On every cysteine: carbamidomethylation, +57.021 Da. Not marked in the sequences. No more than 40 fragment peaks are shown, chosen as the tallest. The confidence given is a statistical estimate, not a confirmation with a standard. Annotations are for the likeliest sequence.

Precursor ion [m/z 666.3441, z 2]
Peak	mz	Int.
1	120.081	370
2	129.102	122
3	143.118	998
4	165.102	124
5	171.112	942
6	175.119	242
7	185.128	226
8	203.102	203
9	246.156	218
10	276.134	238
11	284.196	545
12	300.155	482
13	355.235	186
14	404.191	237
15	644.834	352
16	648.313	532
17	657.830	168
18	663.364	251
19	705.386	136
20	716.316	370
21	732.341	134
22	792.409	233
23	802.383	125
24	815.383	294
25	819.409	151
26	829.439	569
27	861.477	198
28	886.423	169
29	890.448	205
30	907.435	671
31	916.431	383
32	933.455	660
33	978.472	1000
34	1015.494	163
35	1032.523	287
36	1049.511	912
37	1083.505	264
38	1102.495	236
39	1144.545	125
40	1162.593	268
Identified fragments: 175.12 [y1 +R] | 246.16 [y2 +A] | 648.31 [y5 +CEI] | 819.41 [y6 +K[+43.0058]] | 933.46 [y7 +N] | 1032.52 [y8 +V] | 171.11 [b2 +GL] | 300.16 [b3 +E] | 802.38 [y6-NH3] | 916.43 [y7-NH3] | 1015.49 [y8-NH3] | 1144.55 [y9-NH3] | 143.12 [a2] | 657.83 [precursor-NH3(2+)]
Peptide candidates:
* GLEVNK[+43.0058]CEIAR, 90%
Modifications: carbamylation on K6; Molecular formula: C54H94N18O19S; Theoretical neutral mass: 1330.6663 Da; Mass error: +5.5 ppm; Intensity explained: 39%; Bond coverage: 7 of 10; Protein's organism: Homo sapiens; Order not fixed by the main ion series: G1-L2, C7-I9

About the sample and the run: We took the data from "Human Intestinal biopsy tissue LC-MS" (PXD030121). Taxonomy: Homo sapiens. The sample: material: colon biopsy tissue; clinical group: severe ulcerative colitis; treatment: none (no infliximab history). The digesting enzyme was trypsin. Acquired on Orbitrap Exploris 480 with HCD.